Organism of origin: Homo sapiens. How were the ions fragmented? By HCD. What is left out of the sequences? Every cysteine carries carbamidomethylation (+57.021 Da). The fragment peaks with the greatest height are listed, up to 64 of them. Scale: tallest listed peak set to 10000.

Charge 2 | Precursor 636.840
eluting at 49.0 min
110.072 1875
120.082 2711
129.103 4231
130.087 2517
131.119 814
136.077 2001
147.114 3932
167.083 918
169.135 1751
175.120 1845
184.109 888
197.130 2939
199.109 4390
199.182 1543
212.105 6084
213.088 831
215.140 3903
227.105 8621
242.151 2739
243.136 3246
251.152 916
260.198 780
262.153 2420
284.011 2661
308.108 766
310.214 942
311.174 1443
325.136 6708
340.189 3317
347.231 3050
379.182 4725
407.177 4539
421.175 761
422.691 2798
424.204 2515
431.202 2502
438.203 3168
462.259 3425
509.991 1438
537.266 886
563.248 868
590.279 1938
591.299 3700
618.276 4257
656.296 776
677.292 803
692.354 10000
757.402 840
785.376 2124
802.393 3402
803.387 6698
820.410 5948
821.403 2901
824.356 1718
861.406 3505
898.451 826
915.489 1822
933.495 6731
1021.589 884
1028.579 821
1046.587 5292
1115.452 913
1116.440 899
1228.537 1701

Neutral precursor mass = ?
Using (m/z − 1.00728) × 2, the mass is 1271.665 Da.

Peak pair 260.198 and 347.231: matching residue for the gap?
The step is 87.033; serine (S) has residue mass 87.032 and matches it.

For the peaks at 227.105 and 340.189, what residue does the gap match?
A difference of 113.084 is observed; it matches leucine or isoleucine (L/I), residue mass 113.084.

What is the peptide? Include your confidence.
{"PELLQTEDSLK": 0.99}

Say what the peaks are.
129.103,y1-H2O
130.087,y1-NH3
147.114,y1
199.109,a2
215.140,internal-EL-CO
227.105,b2
242.151,internal-LQ
243.136,internal-EL
260.198,y2
340.189,b3
347.231,y3
462.259,y4
591.299,y5
692.354,y6
802.393,y7-H2O
803.387,y7-NH3
820.410,y7
915.489,y8-H2O
933.495,y8
1028.579,y9-H2O
1046.587,y9